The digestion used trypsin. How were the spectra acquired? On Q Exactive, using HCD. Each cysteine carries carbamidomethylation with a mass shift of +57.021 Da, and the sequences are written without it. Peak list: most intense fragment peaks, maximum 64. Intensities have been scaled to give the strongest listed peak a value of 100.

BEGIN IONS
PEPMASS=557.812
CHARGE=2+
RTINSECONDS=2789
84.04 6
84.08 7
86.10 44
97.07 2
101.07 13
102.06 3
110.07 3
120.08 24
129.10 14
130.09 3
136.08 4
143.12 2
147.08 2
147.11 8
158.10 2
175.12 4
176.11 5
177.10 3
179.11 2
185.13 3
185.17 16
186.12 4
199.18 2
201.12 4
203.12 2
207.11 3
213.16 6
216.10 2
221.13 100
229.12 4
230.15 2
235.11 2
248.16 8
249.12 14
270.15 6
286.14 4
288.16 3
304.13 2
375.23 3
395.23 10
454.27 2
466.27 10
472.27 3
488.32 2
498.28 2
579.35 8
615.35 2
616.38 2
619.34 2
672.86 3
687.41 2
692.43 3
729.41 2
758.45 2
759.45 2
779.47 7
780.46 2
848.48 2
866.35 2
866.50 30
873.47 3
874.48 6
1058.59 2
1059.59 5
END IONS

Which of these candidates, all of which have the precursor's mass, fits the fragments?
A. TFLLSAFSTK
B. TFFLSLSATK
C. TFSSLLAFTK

(C)
b and y ions matched to peaks: 4 for A, 4 for B and 9 for C.

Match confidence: almost certain, 99%
Annotated peaks: 221.13 -> a2, 86.10 -> immonium L/I, 866.50 -> y8, 120.08 -> immonium F, 249.12 -> b2, 129.10 -> y1-H2O, 395.23 -> y3, 466.27 -> y4, 248.16 -> y2, 147.11 -> y1, 579.35 -> y5, 779.47 -> y7, 84.08 -> immonium K-NH3, 270.15 -> internal-SSL-H2O, 201.12 -> internal-SL, 288.16 -> internal-SSL, 692.43 -> y6, 207.11 -> internal-FS-CO, 130.09 -> y1-NH3, 185.13 -> internal-LA, 848.48 -> y8-H2O, 230.15 -> y2-H2O, 498.28 -> y9-H2O++, 235.11 -> internal-FS